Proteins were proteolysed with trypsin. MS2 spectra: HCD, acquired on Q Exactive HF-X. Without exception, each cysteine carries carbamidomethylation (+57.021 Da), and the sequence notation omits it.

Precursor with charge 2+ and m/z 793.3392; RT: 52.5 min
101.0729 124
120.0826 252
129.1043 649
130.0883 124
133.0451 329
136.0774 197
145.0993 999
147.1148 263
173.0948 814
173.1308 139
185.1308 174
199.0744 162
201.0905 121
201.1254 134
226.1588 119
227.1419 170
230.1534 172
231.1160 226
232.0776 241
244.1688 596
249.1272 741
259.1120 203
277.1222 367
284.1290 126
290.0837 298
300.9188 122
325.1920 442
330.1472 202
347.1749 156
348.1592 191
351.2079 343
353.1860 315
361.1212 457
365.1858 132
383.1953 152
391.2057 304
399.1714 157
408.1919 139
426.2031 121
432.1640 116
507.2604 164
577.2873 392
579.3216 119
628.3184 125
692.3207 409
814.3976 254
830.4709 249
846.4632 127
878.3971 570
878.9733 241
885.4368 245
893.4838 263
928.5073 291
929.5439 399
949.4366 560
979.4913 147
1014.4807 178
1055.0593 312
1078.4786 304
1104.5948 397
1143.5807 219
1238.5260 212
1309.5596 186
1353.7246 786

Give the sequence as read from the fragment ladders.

The precursor ion (m/z 793.3392, charge 2+) has a neutral mass of 1584.664 Da.

y series, read from the C-terminus, beginning at water plus a proton (19.018):
y1 147.1148: +128.0970 = K
y2 244.1688: +97.0540 = P
y3 391.2057: +147.0369 = M(+15.99)
y4 577.2873: +186.0816 = W
y5 692.3207: +115.0334 = D
y6 878.3971: +186.0764 = W
y7 949.4366: +71.0395 = A
y8 1078.4786: +129.0420 = E
y10 1309.5596: +231.0810 = a gap that may be A + C(+57.02) (this step gives no order)
Subtracting the last y ion from MH+: 276.11 = a gap that may be E + F (this step gives no order)

b series, read from the N-terminus, beginning at a proton (1.007):
b2 277.1222: +276.1149 = a gap that may be E + F (this step gives no order)
b3 348.1592: +71.0370 = A

Joining the ladders at b 348.1592 and y 1078.4786: 160.04 = C(+57.02)

Result: <gap 276.1149>ACEAWDWM(ox)PK, incomplete where a mass is shown.

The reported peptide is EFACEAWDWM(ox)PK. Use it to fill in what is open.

EF weighs 276.111, for the gap of 276.1149.
Peptide mass: 1584.638 Da (calculated).

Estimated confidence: 99%
Fragment matches: 147.1148 = y_1+; 244.1688 = y_2+; 391.2057 = y_3+; 577.2873 = y_4+; 692.3207 = y_5+; 878.3971 = y_6+; 949.4366 = y_7+; 1078.4786 = y_8+; 1309.5596 = y_10+; 277.1222 = b_2+; 348.1592 = b_3+; 129.1043 = y_1-H2O+; 130.0883 = y_1-NH3+; 226.1588 = y_2-H2O+; 227.1419 = y_2-NH3+; 628.3184 = y_5-CH4SO+; 814.3976 = y_6-CH4SO+; 885.4368 = y_7-CH4SO+; 1014.4807 = y_8-CH4SO+; 259.1120 = b_2-H2O+; 330.1472 = b_3-H2O+; 249.1272 = a_2+; 361.1212 = internal-ACE; 432.1640 = internal-ACEA; 120.0826 = immonium F; 133.0451 = immonium C(cam)